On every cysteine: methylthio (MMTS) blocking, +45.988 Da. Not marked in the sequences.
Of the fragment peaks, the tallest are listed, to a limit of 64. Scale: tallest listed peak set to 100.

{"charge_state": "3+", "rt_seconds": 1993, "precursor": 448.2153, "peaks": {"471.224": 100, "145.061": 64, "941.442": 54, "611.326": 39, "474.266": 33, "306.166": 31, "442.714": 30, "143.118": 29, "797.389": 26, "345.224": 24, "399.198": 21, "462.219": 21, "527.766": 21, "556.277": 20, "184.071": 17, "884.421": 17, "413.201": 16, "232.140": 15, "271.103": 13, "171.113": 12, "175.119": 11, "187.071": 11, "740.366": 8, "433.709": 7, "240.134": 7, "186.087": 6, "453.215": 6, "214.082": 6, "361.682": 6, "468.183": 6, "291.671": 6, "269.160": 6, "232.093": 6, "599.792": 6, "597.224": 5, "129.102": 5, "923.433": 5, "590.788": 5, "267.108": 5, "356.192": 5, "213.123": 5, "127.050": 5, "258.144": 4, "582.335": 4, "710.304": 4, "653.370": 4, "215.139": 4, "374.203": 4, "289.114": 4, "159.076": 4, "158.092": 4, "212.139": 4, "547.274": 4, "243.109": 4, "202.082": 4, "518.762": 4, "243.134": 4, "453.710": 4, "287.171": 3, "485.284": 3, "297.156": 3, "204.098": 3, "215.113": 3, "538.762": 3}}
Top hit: SGSGLGSGEHELGR
Est. probability: 0.99
Molecular formula: C53H87N19O22; Calculated mass: 1341.6273 Da; Precursor mass error: -2.4 ppm; Matched intensity: 87%; Cleavages seen: 12 of 13; Measured neutral mass: 1341.624 Da; Order taken from the database: S1-G2
Ion assignments:
471.224	y9++
145.061	b2
941.442	y9
611.326	y5
474.266	y4
306.166	y5++
442.714	y8++
143.118	internal GL-CO
797.389	y7
345.224	y3
399.198	y7++
462.219	y9-H2O++
527.766	y10++
556.277	y11++
184.071	internal GSG-H2O
884.421	y8
232.140	y2
271.103	b4-H2O
171.113	internal GL
175.119	y1
187.071	internal GE
740.366	y6
433.709	y8-H2O++
240.134	internal SGL-H2O
214.082	b3-H2O
361.682	y6-H2O++
232.093	b3
599.792	y12++
923.433	y9-H2O
590.788	y12-H2O++
267.108	internal EH
127.050	b2-H2O
258.144	internal SGL
215.139	internal EL-CO
289.114	b4
159.076	internal GE-CO
158.092	y1-NH3
547.274	y11-H2O++
202.082	internal GSG
518.762	y10-H2O++
243.134	internal EL
204.098	a3
215.113	y2-NH3

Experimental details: The sample was sourced from Marchantia polymorpha. Digestion was done with trypsin. The instrument was Orbitrap Exploris 480, and the fragmentation method was HCD.